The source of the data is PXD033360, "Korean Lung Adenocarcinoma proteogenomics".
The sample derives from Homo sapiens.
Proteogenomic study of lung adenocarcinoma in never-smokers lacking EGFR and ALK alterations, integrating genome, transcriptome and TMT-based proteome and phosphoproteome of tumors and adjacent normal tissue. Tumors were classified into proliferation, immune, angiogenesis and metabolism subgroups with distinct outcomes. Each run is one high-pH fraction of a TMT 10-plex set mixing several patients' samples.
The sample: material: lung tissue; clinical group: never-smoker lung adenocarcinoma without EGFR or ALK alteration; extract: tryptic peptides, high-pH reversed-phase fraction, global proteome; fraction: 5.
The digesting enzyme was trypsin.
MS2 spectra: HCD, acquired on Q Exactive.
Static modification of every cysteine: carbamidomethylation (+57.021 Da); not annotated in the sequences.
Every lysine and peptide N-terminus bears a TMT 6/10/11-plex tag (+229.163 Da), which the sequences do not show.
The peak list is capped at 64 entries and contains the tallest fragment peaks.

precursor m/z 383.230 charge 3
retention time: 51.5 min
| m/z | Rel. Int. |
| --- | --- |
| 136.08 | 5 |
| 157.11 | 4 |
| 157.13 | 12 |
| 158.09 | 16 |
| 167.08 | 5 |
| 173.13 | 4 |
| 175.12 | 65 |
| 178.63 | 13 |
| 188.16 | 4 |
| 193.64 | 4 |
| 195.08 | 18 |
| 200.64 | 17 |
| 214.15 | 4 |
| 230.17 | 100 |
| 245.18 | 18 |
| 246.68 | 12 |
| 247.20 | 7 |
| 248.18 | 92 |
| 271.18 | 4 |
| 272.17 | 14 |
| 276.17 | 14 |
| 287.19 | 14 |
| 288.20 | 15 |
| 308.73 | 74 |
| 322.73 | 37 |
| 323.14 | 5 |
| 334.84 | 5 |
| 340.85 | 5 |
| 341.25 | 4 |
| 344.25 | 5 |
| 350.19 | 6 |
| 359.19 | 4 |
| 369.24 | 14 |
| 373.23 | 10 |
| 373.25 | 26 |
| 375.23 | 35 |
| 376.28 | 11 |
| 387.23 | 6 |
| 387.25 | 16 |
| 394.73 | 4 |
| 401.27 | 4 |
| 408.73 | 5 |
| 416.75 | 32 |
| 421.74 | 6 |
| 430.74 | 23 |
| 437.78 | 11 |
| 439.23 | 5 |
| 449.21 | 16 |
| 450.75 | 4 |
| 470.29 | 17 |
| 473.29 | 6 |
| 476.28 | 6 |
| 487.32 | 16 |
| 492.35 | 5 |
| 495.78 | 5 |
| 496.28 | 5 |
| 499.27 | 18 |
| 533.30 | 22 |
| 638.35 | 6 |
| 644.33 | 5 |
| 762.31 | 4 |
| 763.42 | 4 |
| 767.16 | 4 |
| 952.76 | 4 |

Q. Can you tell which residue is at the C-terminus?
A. Arginine, R.

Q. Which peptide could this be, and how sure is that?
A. RTQGTSLR (almost certain, 99%)

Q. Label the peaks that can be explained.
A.
* 157.11 = y1-H2O
* 158.09 = y1-NH3
* 175.12 = y1
* 193.64 = b1^2
* 230.17 = intact tag
* 271.18 = y2-NH3
* 288.20 = y2
* 359.19 = int GTSL
* 375.23 = y3
* 387.23 = b5^2
* 421.74 = b6-H2O^2
* 430.74 = b6^2
* 470.29 = b2-NH3
* 476.28 = y4
* 487.32 = b2
* 533.30 = y5
* 644.33 = y6-NH3